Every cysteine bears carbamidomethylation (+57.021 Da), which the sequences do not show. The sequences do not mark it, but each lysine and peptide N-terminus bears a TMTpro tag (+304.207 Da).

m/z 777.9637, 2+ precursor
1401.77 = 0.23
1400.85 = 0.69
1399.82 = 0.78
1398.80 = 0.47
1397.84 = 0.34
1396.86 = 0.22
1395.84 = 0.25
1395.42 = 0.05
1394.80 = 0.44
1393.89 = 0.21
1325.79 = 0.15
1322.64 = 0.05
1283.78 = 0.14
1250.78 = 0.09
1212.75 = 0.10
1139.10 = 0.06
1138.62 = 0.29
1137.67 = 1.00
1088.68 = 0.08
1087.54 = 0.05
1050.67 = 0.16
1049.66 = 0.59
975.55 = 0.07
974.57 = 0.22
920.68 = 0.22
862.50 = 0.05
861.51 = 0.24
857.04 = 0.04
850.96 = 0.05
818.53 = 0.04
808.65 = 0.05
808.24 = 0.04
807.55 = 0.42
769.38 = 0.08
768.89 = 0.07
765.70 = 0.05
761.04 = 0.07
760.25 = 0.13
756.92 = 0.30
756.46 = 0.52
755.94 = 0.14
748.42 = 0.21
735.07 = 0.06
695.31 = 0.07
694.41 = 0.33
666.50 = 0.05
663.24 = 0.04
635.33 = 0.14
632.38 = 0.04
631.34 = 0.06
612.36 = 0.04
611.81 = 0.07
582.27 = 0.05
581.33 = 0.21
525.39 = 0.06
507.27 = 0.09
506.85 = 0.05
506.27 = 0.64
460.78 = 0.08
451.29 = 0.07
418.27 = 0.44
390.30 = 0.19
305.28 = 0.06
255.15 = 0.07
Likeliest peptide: IYLILEYAPR (99%)
Modified residues: only the fixed ones
Calculated monoisotopic mass: 1553.9142 Da
Matched intensity: 48%
Backbone bonds with an ion: 8 of 9
Protein match: Aurora kinase B (AURKB, Q96GD4)
Residues: 150-159
Protein's organism: Homo sapiens
Order taken from the database: P9-R10
Peak labels:
y2-NH3	255.15
a1	390.30
b1	418.27
y4	506.27
b2	581.33
b2 13C	582.27
y5	635.33
a3	666.50
b3	694.41
b3 13C	695.31
y6	748.42
p-H2O++	768.89
b4	807.55
y7	861.51
y7 13C	862.50
b5	920.68
y8	974.57
y8 13C	975.55
b6	1049.66
b6 13C	1050.67
y9	1137.67
y9 13C	1138.62
b7	1212.75
b8	1283.78

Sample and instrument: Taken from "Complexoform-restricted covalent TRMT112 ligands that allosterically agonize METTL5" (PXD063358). Species of origin: Homo sapiens. Ramos cells treated with competitors (50 µM, 3 h) then alkyne probes (10 µM, 1 h); lysate click-conjugated to biotin-azide, streptavidin-enriched, on-bead trypsin digest, TMT labelled, fractionated; C18 nanoLC, Orbitrap MS3-based TMT quantification. Experimental condition: strain: Ramos; material: cells; extract: streptavidin enrichment of probe-labelled proteins (protein-directed ABPP); method: TMT multiplex, MS3, Orbitrap; multiplexed conditions: DMSO or competitors FWG-1A, FWG-1B, FWG-2A, FWG-2B (50 µM, 3 h) followed by alkyne probes FWG-3A, FWG-3B, FWG-4A, FWG-4B (10 µM, 1 h); fraction: 01. Digest: trypsin. Fragmentation was done with CID. The fragment scans are low resolution (about ±0.5 m/z).